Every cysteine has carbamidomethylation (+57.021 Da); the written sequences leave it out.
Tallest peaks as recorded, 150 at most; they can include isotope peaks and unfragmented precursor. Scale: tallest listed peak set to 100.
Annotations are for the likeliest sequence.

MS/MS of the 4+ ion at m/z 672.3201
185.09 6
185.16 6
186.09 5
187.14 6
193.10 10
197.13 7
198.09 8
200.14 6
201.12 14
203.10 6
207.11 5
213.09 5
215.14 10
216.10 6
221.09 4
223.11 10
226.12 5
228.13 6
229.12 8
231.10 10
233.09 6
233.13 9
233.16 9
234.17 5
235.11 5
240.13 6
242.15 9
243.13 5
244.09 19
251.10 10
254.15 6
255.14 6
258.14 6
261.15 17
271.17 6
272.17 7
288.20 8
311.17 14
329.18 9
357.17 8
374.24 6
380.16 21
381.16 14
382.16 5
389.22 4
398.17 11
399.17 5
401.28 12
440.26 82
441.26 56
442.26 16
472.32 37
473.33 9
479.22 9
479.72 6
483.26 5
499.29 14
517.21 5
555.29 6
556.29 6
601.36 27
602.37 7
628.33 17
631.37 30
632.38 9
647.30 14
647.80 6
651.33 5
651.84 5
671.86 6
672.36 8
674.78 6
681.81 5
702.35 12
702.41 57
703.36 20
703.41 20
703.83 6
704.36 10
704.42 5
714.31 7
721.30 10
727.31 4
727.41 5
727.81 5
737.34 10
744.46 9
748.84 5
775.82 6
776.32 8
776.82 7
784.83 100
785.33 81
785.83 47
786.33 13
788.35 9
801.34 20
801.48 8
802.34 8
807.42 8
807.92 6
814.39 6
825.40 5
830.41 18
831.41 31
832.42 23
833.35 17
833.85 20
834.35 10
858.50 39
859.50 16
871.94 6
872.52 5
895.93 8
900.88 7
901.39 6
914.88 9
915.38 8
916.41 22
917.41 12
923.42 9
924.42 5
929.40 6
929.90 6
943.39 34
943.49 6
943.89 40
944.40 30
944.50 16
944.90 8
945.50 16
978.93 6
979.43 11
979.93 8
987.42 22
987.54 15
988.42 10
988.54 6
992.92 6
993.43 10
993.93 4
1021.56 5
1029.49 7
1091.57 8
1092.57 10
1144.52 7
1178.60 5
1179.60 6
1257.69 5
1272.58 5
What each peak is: 288.20 y2, 401.28 y3, 472.32 y4, 601.36 y5, 702.41 y6, 801.48 y7, 858.50 y8, 1021.56 y9, 221.09 b2, 647.30 b11++, 727.31 b12++, 784.83 b13++, 833.35 b14++, 914.88 b15++, 943.39 b16++, 992.92 b17++, 271.17 y2-NH3, 775.82 b13-H2O++, 776.32 b13-NH3++, 193.10 a2, 240.13 internal GVT-H2O, 258.14 internal GVT, 473.33 y4 M+1, 602.37 y5 M+1, 647.80 b11++ M+1, 703.41 y6 M+1, 704.42 y6 M+2, 727.81 b12++ M+1, 776.82 b13-NH3++ M+1, 785.33 b13++ M+1, 785.83 b13++ M+2, 786.33 b13++ M+3, 833.85 b14++ M+1, 834.35 b14++ M+2, 859.50 y8 M+1, 915.38 b15++ M+1, 943.89 b16++ M+1, 944.40 b16++ M+2, 944.90 b16++ M+3, 993.43 b17++ M+1, 993.93 b17++ M+2
Matches: {"GYFEDRRPSANCDPYGVTEALIR": "90%"}
Modifications: only the fixed ones
Calculated mass: 2685.2605 Da
Matched intensity: 41%
Bonds covered: 12 of 22
Protein match: Glutamine synthetase (GLUL, A0A671Z0C8)
Protein's organism: Sparus aurata
Neutral mass: 2685.251 Da
Order taken from the database: G1-Y2, F3-N11, I22-R23

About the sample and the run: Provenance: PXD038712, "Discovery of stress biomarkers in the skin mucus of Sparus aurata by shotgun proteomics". Taxon: Sparus aurata. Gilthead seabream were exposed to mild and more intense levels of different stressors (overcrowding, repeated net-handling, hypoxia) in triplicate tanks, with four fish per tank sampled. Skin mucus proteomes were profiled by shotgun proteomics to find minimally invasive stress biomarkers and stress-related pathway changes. Sample details: material: skin mucus; treatment: hypoxia. Peptides were generated by digestion with trypsin. The peptides were measured on Q Exactive.